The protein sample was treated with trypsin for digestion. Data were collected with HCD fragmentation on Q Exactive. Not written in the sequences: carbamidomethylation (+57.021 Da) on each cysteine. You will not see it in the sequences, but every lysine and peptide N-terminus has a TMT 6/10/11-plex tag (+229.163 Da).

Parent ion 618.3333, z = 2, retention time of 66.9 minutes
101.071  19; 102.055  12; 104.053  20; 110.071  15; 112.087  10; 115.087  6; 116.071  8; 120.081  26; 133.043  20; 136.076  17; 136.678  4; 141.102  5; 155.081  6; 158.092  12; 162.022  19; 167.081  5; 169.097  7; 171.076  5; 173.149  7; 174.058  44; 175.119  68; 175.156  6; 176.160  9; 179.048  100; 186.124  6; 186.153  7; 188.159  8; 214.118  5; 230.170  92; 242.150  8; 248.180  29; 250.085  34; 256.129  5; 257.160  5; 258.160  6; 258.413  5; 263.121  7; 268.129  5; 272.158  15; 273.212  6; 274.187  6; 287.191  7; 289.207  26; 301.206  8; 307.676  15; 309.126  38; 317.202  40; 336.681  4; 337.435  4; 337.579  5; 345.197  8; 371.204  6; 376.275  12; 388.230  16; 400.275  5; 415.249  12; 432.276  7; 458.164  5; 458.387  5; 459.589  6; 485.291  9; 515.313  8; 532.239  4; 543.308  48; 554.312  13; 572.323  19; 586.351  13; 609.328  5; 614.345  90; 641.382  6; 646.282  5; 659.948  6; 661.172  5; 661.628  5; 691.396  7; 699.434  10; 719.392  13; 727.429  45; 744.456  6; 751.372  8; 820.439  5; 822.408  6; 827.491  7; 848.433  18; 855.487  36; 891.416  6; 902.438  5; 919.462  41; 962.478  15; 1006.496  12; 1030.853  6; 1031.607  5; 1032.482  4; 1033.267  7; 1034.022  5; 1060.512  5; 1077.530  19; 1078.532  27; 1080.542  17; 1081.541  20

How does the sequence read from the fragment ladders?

The neutral mass calculated from the precursor m/z 618.3333 and charge 2+ is 1234.652 Da.

From a start of water plus a proton (19.018), the y ions read from the C-terminal end:
y1 175.119: +156.101 = R
y2 274.187: +99.068 = V
y3 388.230: +114.043 = N
y(n) 751.372: +363.142 = residues left unassigned
y(n) 822.408: +71.036 = A
y(n) 919.462: +97.054 = P
From the last y ion to the whole peptide (MH+): 316.20 = S with the terminal +229.16

b ions: N-terminus first, starting mass one proton (1.007):
b1 317.202: +316.195 = S with the terminal +229.16
b3 485.291: +168.089 = a gap that may be A + P (this step gives no order)
b4 572.323: +87.032 = S
b5 719.392: +147.069 = F
b6 848.433: +129.041 = E
b7 962.478: +114.045 = N
Step from the last b ion to MH+ less water: 255.17 = a gap that may be R + V (this step gives no order)

SPASFENVR, calculated mass 1234.651 Da, is the peptide that was matched.

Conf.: 0.99
Peak identities: imm. E = 102.055, imm. R-NH3 = 112.087, imm. F = 120.081, y1-NH3 = 158.092, y1 = 175.119, tag ion = 230.170, int PAS = 256.129, y2-NH3 = 257.160, y2 = 274.187, a1 = 289.207, b1 = 317.202, y3-NH3 = 371.204, y3 = 388.230, b3 = 485.291, int PASFE = 532.239, b4-H2O = 554.312, b4 = 572.323, p-H2O++ = 609.328, int PASFEN = 646.282, a5 = 691.396, b5 = 719.392, y6 = 751.372, a6 = 820.439, y7 = 822.408, b6 = 848.433, y8-NH3 = 902.438, y8 = 919.462, b7 = 962.478